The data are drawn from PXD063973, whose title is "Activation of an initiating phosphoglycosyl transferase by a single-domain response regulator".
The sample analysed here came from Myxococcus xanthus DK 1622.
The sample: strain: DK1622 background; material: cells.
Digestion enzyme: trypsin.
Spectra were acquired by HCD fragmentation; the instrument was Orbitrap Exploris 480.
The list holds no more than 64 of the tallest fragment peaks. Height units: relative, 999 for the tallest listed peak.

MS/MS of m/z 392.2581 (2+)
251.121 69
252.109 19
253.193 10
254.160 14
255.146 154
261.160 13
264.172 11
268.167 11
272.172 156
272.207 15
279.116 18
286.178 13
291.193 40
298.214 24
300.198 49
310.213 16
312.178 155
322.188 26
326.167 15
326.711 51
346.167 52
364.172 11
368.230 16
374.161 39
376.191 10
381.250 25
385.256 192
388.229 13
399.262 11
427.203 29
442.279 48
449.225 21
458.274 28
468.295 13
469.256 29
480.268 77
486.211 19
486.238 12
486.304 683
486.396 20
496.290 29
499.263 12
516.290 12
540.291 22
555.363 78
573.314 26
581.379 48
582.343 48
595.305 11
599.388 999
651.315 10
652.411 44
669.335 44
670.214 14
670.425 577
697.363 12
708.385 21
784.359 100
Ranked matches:
1. LALTIPR (0.99)
Chemical formula: C36H66N10O9 | Mass error: +0.3 ppm | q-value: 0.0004 | Protein match: Tetratricopeptide repeat protein (MXAN_2541, Q1D9B3) | Measured neutral mass: 782.502 Da | Residues whose order the peaks leave open: P6-R7
Matched peaks:
251.121 69 n/a
252.109 19 n/a
253.193 10 n/a
254.160 14 y2-18
255.146 154 y2-17
261.160 13 n/a
264.172 11 n/a
268.167 11 internal ALT-18
272.172 156 y2
272.207 15 n/a
279.116 18 n/a
286.178 13 internal ALT
291.193 40 y5-18^2
298.214 24 b3
300.198 49 y5^2
310.213 16 n/a
312.178 155 n/a
322.188 26 n/a
326.167 15 n/a
326.711 51 y6-18^2
346.167 52 n/a
364.172 11 n/a
368.230 16 y3-17
374.161 39 n/a
376.191 10 n/a
381.250 25 b4-18
385.256 192 y3
388.229 13 n/a
399.262 11 b4
427.203 29 n/a
442.279 48 n/a
449.225 21 n/a
458.274 28 n/a
468.295 13 y4-18
469.256 29 n/a
480.268 77 n/a
486.211 19 n/a
486.238 12 n/a
486.304 683 y4
486.396 20 n/a
496.290 29 n/a
499.263 12 n/a
516.290 12 n/a
540.291 22 n/a
555.363 78 n/a
573.314 26 n/a
581.379 48 y5-18
582.343 48 n/a
595.305 11 n/a
599.388 999 y5
651.315 10 n/a
652.411 44 y6-18
669.335 44 n/a
670.214 14 n/a
670.425 577 y6
697.363 12 n/a
708.385 21 n/a
784.359 100 n/a
Likely interfering peptide: MFLDELDHR (3+), giving b2 279.116, y2 312.178, y3 427.203, y4 540.291, y5 669.335, y6 784.359